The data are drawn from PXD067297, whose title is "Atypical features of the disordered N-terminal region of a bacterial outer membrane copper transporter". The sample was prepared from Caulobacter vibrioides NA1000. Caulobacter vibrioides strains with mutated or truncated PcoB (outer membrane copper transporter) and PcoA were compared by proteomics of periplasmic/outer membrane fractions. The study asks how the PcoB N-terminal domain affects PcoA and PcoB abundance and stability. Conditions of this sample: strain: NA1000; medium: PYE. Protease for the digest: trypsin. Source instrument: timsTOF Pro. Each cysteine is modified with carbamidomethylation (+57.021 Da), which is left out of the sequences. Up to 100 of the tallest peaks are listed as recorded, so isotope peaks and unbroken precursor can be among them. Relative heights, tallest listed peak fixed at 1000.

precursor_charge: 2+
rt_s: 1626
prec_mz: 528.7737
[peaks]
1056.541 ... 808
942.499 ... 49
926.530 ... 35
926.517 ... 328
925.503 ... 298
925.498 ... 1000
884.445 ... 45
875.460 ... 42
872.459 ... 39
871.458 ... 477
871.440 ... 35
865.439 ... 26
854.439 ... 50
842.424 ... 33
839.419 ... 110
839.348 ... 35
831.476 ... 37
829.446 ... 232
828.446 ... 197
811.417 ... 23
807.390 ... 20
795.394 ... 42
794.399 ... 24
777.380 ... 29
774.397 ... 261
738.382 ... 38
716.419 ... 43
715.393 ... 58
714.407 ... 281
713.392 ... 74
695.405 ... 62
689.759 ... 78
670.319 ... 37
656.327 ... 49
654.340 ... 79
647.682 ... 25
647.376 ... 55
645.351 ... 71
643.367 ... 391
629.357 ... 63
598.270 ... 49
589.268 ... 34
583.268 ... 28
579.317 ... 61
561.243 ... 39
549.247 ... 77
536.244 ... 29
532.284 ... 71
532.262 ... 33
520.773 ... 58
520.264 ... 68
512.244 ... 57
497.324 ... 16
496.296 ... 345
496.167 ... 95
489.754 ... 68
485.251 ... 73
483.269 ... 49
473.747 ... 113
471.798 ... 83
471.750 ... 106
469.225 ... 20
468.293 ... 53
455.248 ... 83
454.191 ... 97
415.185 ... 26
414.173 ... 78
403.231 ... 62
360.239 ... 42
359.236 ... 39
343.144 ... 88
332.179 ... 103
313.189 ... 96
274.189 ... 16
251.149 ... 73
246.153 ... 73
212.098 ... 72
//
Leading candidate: MPNAFHLAR
Estimated probability: 0.99
Runners-up: none close
Modifications: none | Formula: C47H73N15O11S | Mass error: -0.6 ppm | Backbone bonds with an ion: 7 of 8 | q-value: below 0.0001 | From protein: protein O-GlcNAc transferase (CCNA_01164, A0A0H3C799) | Residues: 486-494 | Measured neutral mass: 1055.533 Da | Residues the ladder does not order: A8-R9
Fragment matches:
y2: 246.153
b3: 343.144
y3: 359.236
b4: 414.173
y4: 496.296
prec-NH3²⁺: 520.264
b5: 561.243
y5: 643.367
y6: 714.407
y7-NH3: 811.417
y7: 828.446
y8: 925.498
prec: 1056.541